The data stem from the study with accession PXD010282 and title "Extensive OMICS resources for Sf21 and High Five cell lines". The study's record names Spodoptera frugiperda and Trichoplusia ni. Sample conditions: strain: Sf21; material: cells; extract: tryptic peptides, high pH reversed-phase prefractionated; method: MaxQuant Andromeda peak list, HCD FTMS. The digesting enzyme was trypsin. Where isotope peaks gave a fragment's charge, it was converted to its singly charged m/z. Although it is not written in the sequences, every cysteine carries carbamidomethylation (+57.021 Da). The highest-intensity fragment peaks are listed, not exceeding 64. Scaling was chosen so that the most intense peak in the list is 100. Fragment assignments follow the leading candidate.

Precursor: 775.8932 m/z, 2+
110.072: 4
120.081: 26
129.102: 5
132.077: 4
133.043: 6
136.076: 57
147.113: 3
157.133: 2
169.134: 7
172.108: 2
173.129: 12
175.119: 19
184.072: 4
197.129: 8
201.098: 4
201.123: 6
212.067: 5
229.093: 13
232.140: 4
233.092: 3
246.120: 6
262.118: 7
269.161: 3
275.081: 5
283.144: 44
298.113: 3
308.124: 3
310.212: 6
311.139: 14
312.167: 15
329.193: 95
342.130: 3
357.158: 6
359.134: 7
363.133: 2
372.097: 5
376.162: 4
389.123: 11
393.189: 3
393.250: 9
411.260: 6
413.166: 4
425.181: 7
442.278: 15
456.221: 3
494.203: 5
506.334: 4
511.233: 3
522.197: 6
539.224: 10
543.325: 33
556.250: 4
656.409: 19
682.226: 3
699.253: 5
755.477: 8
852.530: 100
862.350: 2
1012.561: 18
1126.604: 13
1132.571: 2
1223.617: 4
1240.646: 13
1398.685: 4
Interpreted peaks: 175.119 [y1 +R]; 232.140 [y2 +G]; 329.193 [y3 +P]; 442.278 [y4 +I]; 543.325 [y5 +T]; 656.409 [y6 +I]; 755.477 [y7 +V]; 852.530 [y8 +P]; 1012.561 [y9 +C]; 1126.604 [y10 +N]; 1240.646 [y11 +N]; 311.139 [b2 +YF]; 425.181 [b3 +N]; 539.224 [b4 +N]; 699.253 [b5 +C]; 312.167 [y3-17]; 1223.617 [y11-17]; 522.197 [b4-17]; 682.226 [b5-17]; 283.144 [a2]; 511.233 [a4]; 169.134 [internal-PV-28]; 197.129 [internal-PV]; 201.098 [internal-NN-28]; 229.093 [internal-NN]; 262.118 [internal-FN]; 275.081 [internal-NC]; 310.212 [internal-PVI]; 357.158 [internal-CPV]; 376.162 [internal-FNN]; 389.123 [internal-NNC]; 411.260 [internal-PVIT]; 120.081 [immonium F]; 133.043 [immonium C(cam)]; 136.076 [immonium Y]
Leading candidate: YFNNCPVITIPGR
How sure: high, 99%
Modified residues: only the fixed ones
Elemental formula: C70H107N19O19S
Calculated monoisotopic mass: 1549.7711 Da
Bond coverage: 11 of 12
Measured neutral mass: 1549.772 Da
Stretches of unproven order: Y1-F2